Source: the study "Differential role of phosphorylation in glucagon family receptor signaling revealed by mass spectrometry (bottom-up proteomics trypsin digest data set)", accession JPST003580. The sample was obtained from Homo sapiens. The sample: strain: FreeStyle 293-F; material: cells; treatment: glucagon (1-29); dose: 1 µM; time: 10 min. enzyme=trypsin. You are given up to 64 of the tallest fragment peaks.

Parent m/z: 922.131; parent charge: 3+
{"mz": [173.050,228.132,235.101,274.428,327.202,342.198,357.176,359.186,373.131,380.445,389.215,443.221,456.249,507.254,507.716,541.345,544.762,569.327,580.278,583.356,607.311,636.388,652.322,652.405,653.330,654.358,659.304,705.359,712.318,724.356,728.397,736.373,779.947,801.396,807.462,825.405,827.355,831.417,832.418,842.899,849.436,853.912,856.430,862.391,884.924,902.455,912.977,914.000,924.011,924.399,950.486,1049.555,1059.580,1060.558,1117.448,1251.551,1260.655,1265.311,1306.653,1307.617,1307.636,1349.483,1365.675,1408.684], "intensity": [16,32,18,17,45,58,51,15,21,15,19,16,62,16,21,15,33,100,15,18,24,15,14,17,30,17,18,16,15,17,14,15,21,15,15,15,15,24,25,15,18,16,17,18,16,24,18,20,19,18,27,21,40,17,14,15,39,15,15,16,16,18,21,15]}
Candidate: (cam)-VAEVLFDAADANAIEEVNLAYENVK [0.40]; none of these [0.60]
Neutral mass: 2763.371 Da
Annotation: 569.33 (b5) | 342.20 (int(EVL)) | 357.18 (b3) | 327.20 (int(VNL)) | 228.13 (b2) | 950.49 (y8) | 832.42 (b7 isotope) | 831.42 (b7) | 902.46 (b8) | 1049.56 (y9) | 373.13 (int(DAAD)) | 1307.64 (y11) | 652.32 (y5)